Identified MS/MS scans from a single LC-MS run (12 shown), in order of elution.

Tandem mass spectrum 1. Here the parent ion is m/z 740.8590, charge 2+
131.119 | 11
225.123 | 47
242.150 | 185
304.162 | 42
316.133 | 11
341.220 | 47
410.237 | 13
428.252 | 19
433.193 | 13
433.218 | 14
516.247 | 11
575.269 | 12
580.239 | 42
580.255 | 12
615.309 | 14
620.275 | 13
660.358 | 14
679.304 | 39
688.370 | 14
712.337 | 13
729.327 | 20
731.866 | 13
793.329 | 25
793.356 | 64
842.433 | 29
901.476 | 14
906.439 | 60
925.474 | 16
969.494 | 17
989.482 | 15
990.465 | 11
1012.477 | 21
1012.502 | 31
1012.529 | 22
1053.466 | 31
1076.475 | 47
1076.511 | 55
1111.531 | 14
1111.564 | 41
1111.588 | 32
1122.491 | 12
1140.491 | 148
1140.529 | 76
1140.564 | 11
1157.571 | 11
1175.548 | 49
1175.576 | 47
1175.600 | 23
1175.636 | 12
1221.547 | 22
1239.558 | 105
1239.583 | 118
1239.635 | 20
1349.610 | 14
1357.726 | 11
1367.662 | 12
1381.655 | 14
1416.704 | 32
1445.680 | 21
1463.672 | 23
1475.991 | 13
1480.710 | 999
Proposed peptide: IQVSM[+15.9949]LNVM[+15.9949]EER, firm, 99%
Formula: C60H105N17O22S2; Cleavages seen: 10 of 11; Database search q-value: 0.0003; Precursor neutral mass: 1479.703 Da
Annotated peaks:
b2-NH3 225.123
b2 242.150
y2 304.162
b3 341.220
b4-H2O 410.237
b4 428.252
y3 433.193
y4-CH4SO 516.247
b5 575.269
y4 580.239
y5-CH4SO 615.309
y10²⁺ 620.275
y5 679.304
b6 688.370
parent-H2O²⁺ 731.866
y6 793.356
y7-CH4SO 842.433
b8 901.476
y7 906.439
y8-CH4SO 989.482
y8 1053.466
y9-CH4SO 1076.511
y9-H2O 1122.491
y9 1140.491
y10-CH4SO 1175.576
y10-H2O 1221.547
y10 1239.583
y11-H2O 1349.610
y11 1367.662
parent 1480.710

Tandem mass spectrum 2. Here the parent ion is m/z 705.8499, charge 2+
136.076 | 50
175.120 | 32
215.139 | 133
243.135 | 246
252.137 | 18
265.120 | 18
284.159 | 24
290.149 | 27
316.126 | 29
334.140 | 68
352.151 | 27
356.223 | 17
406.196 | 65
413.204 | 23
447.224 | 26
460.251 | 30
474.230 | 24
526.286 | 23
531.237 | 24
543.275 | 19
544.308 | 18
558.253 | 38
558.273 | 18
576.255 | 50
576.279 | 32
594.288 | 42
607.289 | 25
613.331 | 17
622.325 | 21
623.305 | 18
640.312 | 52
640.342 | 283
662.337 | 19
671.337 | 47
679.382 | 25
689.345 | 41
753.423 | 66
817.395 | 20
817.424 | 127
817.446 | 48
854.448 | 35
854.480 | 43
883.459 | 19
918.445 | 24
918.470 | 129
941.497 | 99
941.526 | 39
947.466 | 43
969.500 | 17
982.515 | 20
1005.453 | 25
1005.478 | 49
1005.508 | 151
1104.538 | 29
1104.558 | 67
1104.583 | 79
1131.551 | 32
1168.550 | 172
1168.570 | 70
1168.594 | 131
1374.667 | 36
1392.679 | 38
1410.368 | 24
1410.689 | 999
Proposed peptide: LEYSTLPM[+15.9949]AVDR, firm, 99%
Formula: C61H99N15O21S; Cleavages seen: 8 of 11; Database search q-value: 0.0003; Precursor neutral mass: 1409.685 Da
Annotated peaks:
imm. Y 136.076
y1 175.120
a2 215.139
b2 243.135
y2 290.149
internal-YST-H2O 334.140
internal-YST 352.151
b3 406.196
y4 460.251
y10-NH3²⁺ 576.279
b5 594.288
y5 607.289
y11-H2O²⁺ 640.312
y6-CH4SO 640.342
b6-H2O 689.345
y7-CH4SO 753.423
y7 817.424
y8-CH4SO 854.480
y8 918.470
y9-CH4SO 941.497
y9 1005.508
y10-CH4SO 1104.583
y10 1168.570
parent 1410.689

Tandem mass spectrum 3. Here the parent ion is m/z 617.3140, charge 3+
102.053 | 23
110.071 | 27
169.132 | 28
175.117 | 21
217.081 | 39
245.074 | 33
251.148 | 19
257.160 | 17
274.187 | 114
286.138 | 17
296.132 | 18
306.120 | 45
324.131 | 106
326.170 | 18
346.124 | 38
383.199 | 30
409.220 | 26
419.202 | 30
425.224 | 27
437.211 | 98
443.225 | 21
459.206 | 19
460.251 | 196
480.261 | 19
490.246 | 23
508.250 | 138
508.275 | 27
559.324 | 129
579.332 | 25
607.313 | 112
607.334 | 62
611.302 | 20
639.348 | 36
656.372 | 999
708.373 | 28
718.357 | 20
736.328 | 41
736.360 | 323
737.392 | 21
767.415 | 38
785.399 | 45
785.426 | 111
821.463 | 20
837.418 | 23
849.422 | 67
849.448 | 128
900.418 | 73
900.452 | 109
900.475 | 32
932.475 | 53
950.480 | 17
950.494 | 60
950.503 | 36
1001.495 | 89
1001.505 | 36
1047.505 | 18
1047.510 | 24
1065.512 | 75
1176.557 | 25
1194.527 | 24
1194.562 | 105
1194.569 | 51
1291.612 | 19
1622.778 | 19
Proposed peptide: ADHLAVEITDEPVGEVR, firm, 99%
Formula: C79H128N22O29; Cleavages seen: 13 of 16; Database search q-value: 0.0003; Precursor neutral mass: 1848.920 Da
Annotated peaks:
imm. E 102.053
imm. H 110.071
y1 175.117
internal-TD 217.081
internal-DE 245.074
internal-HL 251.148
y2-NH3 257.160
y2 274.187
internal-VGE 286.138
a3 296.132
b3-H2O 306.120
b3 324.131
internal-EPV 326.170
internal-TDE 346.124
a4 409.220
b4-H2O 419.202
b8²⁺ 425.224
b4 437.211
y4-NH3 443.225
internal-EITD 459.206
y4 460.251
a5 480.261
b5-H2O 490.246
b5 508.250
y5 559.324
a6 579.332
b6 607.313
parent-H2O³⁺ 611.302
y6-NH3 639.348
y6 656.372
a7 708.373
b7-H2O 718.357
b7 736.360
y7-H2O 767.415
y7 785.426
b8 849.448
y8 900.452
b9-H2O 932.475
b9 950.494
y9 1001.495
b10-H2O 1047.510
b10 1065.512
b11-H2O 1176.557
b11 1194.562
b12 1291.612

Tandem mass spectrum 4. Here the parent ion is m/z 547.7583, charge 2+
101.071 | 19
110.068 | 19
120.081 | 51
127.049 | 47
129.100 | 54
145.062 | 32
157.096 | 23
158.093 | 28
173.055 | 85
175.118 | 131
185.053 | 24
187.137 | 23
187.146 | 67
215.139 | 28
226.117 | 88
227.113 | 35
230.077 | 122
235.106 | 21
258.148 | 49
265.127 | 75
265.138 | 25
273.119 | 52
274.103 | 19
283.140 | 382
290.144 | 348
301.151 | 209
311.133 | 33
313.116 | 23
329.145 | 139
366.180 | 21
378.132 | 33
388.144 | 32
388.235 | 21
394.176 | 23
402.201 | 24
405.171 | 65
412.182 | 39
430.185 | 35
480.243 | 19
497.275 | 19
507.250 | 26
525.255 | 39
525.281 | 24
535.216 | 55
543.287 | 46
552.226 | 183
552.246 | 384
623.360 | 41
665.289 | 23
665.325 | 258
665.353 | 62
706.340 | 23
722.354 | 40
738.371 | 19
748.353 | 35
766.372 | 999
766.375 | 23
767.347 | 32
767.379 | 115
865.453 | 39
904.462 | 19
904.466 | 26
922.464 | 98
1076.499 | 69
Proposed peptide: GDGVTIFDDR, firm, 99%
Formula: C46H71N13O18; Cleavages seen: 8 of 9; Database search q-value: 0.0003; Precursor neutral mass: 1093.502 Da
Annotated peaks:
imm. F 120.081
internal-GV-CO 129.100
a2 145.062
internal-GV 157.096
y1-NH3 158.093
b2 173.055
y1 175.118
internal-TI-CO 187.146
internal-TI 215.139
b3 230.077
internal-GVT 258.148
y2-NH3 273.119
y2 290.144
a4 301.151
b4-H2O 311.133
b4 329.145
internal-FDD 378.132
y3-NH3 388.144
a5 402.201
y3 405.171
b5-H2O 412.182
b5 430.185
b6-H2O 525.255
y4-NH3 535.216
b6 543.287
y4 552.246
y5 665.325
y6-H2O 748.353
y6 766.372
y6 M+1 767.379
y7 865.453
y8-H2O 904.462
y8 922.464

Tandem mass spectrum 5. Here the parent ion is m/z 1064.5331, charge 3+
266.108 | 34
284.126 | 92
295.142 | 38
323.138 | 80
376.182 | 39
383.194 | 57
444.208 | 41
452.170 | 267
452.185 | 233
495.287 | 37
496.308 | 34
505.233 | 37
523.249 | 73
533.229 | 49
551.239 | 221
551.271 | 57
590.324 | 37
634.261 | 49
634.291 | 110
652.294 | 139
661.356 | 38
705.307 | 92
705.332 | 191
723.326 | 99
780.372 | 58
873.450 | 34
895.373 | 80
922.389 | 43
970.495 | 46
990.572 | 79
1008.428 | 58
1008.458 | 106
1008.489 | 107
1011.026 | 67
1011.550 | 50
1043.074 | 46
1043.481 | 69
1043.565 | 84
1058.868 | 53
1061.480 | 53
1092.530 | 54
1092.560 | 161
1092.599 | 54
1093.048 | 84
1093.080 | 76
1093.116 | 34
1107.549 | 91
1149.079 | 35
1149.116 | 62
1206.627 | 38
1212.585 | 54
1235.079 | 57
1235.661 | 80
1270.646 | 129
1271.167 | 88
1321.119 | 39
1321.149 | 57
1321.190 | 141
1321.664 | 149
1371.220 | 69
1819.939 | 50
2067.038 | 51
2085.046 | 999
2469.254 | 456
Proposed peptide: [-17.0265]-QGPGEVTAGDIVPPAGVTVHNPGM[+15.9949]HIATLNDK, good, 90%
Formula: C138H219N39O46S; Cleavages seen: 15 of 31; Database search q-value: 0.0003; Precursor neutral mass: 3190.577 Da
Annotated peaks:
b3 266.108
internal-PGE 284.126
a4 295.142
b4 323.138
y3 376.182
internal-PGEV 383.194
internal-TLND 444.208
b5 452.185
a6 523.249
b6-H2O 533.229
b6 551.239
y5 590.324
b7-H2O 634.291
b7 652.294
y6 661.356
b8-H2O 705.332
b8 723.326
b9 780.372
y16-NH3²⁺ 873.450
b10 895.373
b11 1008.458
parent-NH3³⁺ 1058.868
y21²⁺ 1092.560
y21²⁺ M+1 1093.048
b12 1107.549
y22²⁺ 1149.116
y23²⁺ 1206.627
y11 1212.585
y25²⁺ 1270.646
y25²⁺ M+1 1271.167
y26²⁺ 1321.190
y17 1819.939
y20-H2O 2067.038
y20 2085.046
y24 2469.254

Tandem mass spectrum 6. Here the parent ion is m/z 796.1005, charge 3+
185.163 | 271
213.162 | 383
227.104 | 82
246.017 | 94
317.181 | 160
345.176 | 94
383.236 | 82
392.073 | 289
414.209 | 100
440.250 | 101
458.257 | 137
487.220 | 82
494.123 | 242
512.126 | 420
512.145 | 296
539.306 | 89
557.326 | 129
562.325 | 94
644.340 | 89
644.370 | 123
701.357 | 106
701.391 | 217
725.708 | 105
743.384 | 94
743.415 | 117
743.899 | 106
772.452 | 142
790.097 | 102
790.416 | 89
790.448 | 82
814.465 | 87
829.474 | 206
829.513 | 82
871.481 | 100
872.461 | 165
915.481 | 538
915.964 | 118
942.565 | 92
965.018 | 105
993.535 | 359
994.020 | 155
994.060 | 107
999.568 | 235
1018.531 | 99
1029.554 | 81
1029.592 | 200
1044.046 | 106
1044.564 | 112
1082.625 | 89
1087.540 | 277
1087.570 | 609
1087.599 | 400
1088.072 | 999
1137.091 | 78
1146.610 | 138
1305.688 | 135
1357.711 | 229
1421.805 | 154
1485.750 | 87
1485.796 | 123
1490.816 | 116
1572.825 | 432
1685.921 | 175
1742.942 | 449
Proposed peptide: IVSTGVSGLSPEIM[+15.9949]GLGPIEASKK, firm, 99%
Formula: C104H180N26O35S; Cleavages seen: 16 of 23; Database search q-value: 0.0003; Precursor neutral mass: 2385.280 Da
Annotated peaks:
a2 185.163
b2 213.162
internal-PE 227.104
internal-VSTG 345.176
b4-H2O 383.236
b5-H2O 440.250
b5 458.257
internal-PEIM[+15.9949] 487.220
b6-H2O 539.306
b6 557.326
y5 562.325
b7 644.370
b8 701.391
y14²⁺ 743.415
y7 772.452
parent-H2O³⁺ 790.097
parent-NH3³⁺ 790.416
b9 814.465
y8 829.474
y18²⁺ 915.481
y9 942.565
y19²⁺ 965.018
y20²⁺ 993.535
y20²⁺ M+1 994.020
y10 999.568
y21²⁺ 1044.046
y21²⁺ M+1 1044.564
y11-CH4SO 1082.625
y22²⁺ 1087.570
y22²⁺ M+1 1088.072
y23²⁺ 1137.091
y11 1146.610
y14-CH4SO 1421.805
y14 1485.796
y15 1572.825
y16 1685.921
y17 1742.942

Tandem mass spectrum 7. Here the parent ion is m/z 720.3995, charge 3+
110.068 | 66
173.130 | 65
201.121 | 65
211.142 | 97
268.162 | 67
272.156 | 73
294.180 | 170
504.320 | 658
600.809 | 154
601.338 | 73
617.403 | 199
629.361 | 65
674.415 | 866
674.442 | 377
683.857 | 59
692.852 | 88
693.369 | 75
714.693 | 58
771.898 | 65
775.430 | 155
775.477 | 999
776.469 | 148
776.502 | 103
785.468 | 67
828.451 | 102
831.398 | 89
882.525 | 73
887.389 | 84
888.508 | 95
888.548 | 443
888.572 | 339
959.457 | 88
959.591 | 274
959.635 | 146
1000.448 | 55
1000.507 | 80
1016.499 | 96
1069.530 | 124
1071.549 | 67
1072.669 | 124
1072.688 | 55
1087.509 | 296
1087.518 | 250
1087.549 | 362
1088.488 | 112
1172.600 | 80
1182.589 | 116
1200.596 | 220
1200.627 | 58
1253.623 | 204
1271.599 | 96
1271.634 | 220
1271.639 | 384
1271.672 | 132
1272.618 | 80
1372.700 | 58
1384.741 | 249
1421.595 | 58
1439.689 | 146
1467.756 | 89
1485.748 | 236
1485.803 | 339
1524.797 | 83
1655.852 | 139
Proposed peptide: SIAYHGTTQGALAITGLPLFK, firm, 99%
Formula: C100H159N25O28; Cleavages seen: 13 of 20; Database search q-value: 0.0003; Precursor neutral mass: 2158.177 Da
Annotated peaks:
a2 173.130
b2 201.121
internal-LP 211.142
internal-GLP 268.162
b3 272.156
y2 294.180
y4 504.320
b12²⁺ 600.809
y5 617.403
y6 674.415
b14-H2O²⁺ 683.857
b14²⁺ 692.852
b16²⁺ 771.898
y7 775.477
y7 M+1 776.469
y16-H2O²⁺ 785.468
b17²⁺ 828.451
b8 831.398
y8 888.548
b9 959.457
y9 959.591
b10 1016.499
b11-H2O 1069.530
y10 1072.669
b11 1087.518
a12 1172.600
b12-H2O 1182.589
b12 1200.596
b13-H2O 1253.623
b13 1271.639
b14 1384.741
b15-H2O 1467.756
b15 1485.748
b16-H2O 1524.797
b17 1655.852

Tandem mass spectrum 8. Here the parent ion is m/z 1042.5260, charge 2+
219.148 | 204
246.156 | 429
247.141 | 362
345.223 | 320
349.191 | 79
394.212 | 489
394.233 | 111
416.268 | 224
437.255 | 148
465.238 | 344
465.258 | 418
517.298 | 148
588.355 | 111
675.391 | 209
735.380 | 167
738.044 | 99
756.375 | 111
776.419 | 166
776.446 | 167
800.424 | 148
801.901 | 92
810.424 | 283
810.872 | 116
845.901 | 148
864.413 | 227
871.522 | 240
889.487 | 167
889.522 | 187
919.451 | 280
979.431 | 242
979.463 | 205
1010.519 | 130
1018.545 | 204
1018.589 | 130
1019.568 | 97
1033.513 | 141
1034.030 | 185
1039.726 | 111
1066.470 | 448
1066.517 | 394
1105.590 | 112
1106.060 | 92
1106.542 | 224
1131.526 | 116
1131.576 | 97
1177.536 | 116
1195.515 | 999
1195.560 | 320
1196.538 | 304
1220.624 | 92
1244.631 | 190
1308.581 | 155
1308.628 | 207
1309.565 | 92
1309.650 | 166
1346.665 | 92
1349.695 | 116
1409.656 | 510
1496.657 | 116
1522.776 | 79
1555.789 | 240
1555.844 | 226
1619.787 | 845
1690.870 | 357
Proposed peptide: FVFAPLTIESDEM[+15.9949]ATAVAR, firm, 99%
Formula: C93H146N22O30S; Cleavages seen: 16 of 18; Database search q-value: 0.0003; Precursor neutral mass: 2083.037 Da
Annotated peaks:
a2 219.148
y2 246.156
b2 247.141
y3 345.223
b3 394.212
y4 416.268
a4 437.255
b4 465.258
y5 517.298
y6 588.355
b6 675.391
y7 735.380
b7 776.446
y8-CH4SO 800.424
y15-NH3²⁺ 801.901
y15²⁺ 810.424
y16²⁺ 845.901
y8 864.413
b8-H2O 871.522
b8 889.522
y17²⁺ 919.451
y9 979.463
parent-CH4SO²⁺ 1010.519
b9 1018.545
parent-H2O²⁺ 1033.513
parent-NH3²⁺ 1034.030
y10 1066.470
b10 1105.590
y11-CH4SO 1131.526
y11-H2O 1177.536
y11 1195.515
b11 1220.624
y12 1308.628
y12 M+1 1309.650
b12 1349.695
y13 1409.656
b13 1496.657
y14 1522.776
y15-CH4SO 1555.789
y15 1619.787
y16 1690.870

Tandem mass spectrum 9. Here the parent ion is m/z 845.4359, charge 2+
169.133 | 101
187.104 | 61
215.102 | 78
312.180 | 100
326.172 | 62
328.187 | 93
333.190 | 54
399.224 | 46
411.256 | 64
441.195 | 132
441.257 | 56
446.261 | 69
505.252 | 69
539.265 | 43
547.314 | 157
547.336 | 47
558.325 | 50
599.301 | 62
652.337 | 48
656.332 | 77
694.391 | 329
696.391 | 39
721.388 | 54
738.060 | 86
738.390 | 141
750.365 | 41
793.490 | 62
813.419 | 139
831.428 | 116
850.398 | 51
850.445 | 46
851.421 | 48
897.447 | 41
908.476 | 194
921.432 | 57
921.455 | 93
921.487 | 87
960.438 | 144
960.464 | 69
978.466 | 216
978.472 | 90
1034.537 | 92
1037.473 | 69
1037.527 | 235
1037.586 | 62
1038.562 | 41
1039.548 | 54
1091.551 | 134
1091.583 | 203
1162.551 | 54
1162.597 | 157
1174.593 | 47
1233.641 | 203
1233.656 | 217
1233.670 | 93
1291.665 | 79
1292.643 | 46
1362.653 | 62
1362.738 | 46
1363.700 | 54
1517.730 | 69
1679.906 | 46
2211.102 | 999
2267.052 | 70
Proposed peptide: DVLAEAGLAEYFVHR, firm, 99%
Formula: C77H116N20O23; Cleavages seen: 12 of 14; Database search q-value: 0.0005; Precursor neutral mass: 1688.857 Da
Annotated peaks:
a2 187.104
b2 215.102
y2 312.180
b3 328.187
b4 399.224
y3 411.256
y4 558.325
b6 599.301
b7 656.332
y5 721.388
y13²⁺ 738.390
y6 850.398
y7 921.455
y8 1034.537
y9 1091.551
y10 1162.597
y11 1291.665
y12 1362.653

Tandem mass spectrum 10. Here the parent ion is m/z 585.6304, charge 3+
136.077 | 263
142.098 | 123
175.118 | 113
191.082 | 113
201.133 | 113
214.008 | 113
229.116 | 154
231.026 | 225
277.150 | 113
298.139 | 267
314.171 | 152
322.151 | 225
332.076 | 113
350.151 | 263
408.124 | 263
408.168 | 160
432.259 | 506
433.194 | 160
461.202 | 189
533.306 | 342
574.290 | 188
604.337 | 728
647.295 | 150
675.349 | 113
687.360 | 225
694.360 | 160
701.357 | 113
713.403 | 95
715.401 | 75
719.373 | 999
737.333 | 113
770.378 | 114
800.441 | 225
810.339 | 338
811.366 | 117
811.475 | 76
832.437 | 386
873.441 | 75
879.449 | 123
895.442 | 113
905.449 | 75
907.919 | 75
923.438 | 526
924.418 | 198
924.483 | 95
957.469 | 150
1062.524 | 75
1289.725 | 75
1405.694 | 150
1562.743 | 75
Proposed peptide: YWPAEYLIDATGTVR, firm, 99%
Formula: C82H119N19O24; Cleavages seen: 9 of 14; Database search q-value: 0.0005; Precursor neutral mass: 1753.869 Da
Annotated peaks:
imm. Y 136.077
y1 175.118
internal-ID 229.116
internal-PAE 298.139
a2 322.151
b2 350.151
y4 432.259
internal-PAEY 461.202
y5 533.306
internal-PAEYL 574.290
y6 604.337
b5 647.295
y13-H2O²⁺ 694.360
y7-H2O 701.357
y7 719.373
b6 810.339
y8 832.437
a7 895.442
b7-H2O 905.449
b7 923.438
y13 1405.694
b14-H2O 1562.743

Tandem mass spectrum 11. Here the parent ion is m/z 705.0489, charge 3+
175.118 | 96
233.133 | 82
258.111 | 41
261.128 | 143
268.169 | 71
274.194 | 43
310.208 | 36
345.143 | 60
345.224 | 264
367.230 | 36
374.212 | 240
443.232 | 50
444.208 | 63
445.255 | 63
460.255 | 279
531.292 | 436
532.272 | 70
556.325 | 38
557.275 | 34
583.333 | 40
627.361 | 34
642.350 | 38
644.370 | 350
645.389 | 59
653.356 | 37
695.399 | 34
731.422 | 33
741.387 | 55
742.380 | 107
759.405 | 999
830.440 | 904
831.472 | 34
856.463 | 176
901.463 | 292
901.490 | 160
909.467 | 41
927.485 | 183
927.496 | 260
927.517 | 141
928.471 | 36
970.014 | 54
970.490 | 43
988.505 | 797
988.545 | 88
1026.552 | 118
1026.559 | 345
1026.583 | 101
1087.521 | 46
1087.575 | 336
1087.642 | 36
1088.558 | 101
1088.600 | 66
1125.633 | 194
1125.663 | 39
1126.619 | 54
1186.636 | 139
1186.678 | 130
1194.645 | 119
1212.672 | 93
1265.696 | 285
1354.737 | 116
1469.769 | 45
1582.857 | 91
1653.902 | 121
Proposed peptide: M[+15.9949]LLASLNPAVVSAADIADAVR, firm, 99%
Formula: C91H157N25O30S; Cleavages seen: 18 of 20; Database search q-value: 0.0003; Precursor neutral mass: 2112.125 Da
Annotated peaks:
y1 175.118
a2 233.133
internal-AAD 258.111
b2 261.128
internal-PAV 268.169
y2 274.194
b3-CH4SO 310.208
internal-SAAD 345.143
y3 345.224
internal-PAVV 367.230
b3 374.212
y4-NH3 443.232
b4 445.255
y4 460.255
y5 531.292
b5 532.272
b6-H2O 627.361
y6 644.370
a7 731.422
b7-H2O 741.387
b7-NH3 742.380
b7 759.405
y8 830.440
b8 856.463
y9 901.463
b9-H2O 909.467
b9 927.496
y10-H2O 970.490
y10 988.505
b10 1026.559
y11 1087.575
b11 1125.633
b11 M+1 1126.619
y12 1186.636
b12-H2O 1194.645
b12 1212.672
b13-H2O 1265.696
b14 1354.737
b15 1469.769
b16 1582.857
b17 1653.902

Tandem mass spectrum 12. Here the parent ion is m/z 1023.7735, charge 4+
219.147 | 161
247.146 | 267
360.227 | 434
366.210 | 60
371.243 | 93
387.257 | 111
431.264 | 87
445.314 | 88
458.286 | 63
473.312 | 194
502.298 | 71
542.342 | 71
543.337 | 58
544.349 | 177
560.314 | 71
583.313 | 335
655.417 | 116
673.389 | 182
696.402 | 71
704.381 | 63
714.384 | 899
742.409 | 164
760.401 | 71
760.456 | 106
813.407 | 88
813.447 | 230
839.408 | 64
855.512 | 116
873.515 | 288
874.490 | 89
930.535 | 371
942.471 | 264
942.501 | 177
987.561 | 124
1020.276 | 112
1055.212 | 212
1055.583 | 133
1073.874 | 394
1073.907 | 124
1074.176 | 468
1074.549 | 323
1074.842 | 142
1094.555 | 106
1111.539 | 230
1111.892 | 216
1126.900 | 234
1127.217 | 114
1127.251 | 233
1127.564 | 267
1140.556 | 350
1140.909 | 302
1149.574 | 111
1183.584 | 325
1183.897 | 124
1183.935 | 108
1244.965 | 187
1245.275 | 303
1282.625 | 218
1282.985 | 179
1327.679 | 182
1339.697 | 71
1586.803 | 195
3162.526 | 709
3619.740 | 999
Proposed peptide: VFILAESLGGVESLIEHPSAM[+15.9949]THASTAGSQLEVPDDLVR, firm, 99%
Formula: C178H287N47O61S; Cleavages seen: 19 of 38; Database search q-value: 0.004; Precursor neutral mass: 4091.065 Da
Annotated peaks:
a2 219.147
b2 247.146
b3 360.227
y3 387.257
a4 445.314
b4 473.312
y4 502.298
b5 544.349
y10-H2O²⁺ 583.313
b6 673.389
y6 714.384
b7-H2O 742.409
b7 760.401
y7 813.447
b8-H2O 855.512
b8 873.515
b9 930.535
y8 942.501
b10 987.561
y9 1055.583
y31³⁺ 1073.874
y32³⁺ 1111.539
y32³⁺ M+1 1111.892
b33³⁺ 1126.900
b33³⁺ M+1 1127.217
b33³⁺ M+1 1127.251
b33³⁺ M+2 1127.564
y33³⁺ 1140.556
y33³⁺ M+1 1140.909
b22²⁺ 1149.574
y34³⁺ 1183.584
y34³⁺ M+1 1183.935
y36³⁺ 1244.965
y24²⁺ 1282.625
y12 1327.679
y15 1586.803
y30 3162.526
y35 3619.740

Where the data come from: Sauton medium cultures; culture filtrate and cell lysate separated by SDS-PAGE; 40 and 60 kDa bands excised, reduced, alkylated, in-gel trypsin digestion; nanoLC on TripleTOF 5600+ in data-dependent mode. Conditions of this sample: organism: Mycobacterium bovis BCG; medium: Sauton medium; extract: SDS-PAGE gel band, in-gel trypsin digest. The proteins were cleaved with trypsin. Instrument for these spectra: TripleTOF 5600.